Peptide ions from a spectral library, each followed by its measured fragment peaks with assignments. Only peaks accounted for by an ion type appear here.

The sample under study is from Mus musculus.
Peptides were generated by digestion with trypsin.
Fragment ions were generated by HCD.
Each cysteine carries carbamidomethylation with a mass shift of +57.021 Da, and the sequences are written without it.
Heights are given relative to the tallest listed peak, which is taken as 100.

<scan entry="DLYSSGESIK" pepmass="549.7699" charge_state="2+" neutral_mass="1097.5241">
<mz>201.123 136.076 707.357 870.420 229.118 620.325 147.113 347.229 129.102 130.086 533.293 274.103 223.108 361.135 260.197 852.410 251.103 256.093 187.071 689.345 476.272 233.092 102.055 602.313 145.061 392.181 199.072 217.082</mz>
<h>100 74 28 20 17 14 11 10 7 7 6 6 5 5 5 4 3 3 2 2 2 1 1 1 1 1 1 1</h>
<assignment>"a2" "imm(Y)" "y7" "y8" "b2" "y6" "y1" "y3" "y1-H2O" "y1-NH3" "y5" "int. SGE" "int. YS-CO" "int. SSGE" "y2" "y8-H2O" "int. YS" "int. SGE-H2O" "int. GE" "y7-H2O" "y4" "int. YS-H2O" "imm(E)" "y6-H2O" "int. SG" "b3" "int. ES-H2O" "int. ES"</assignment>
</scan>
Reliability: firm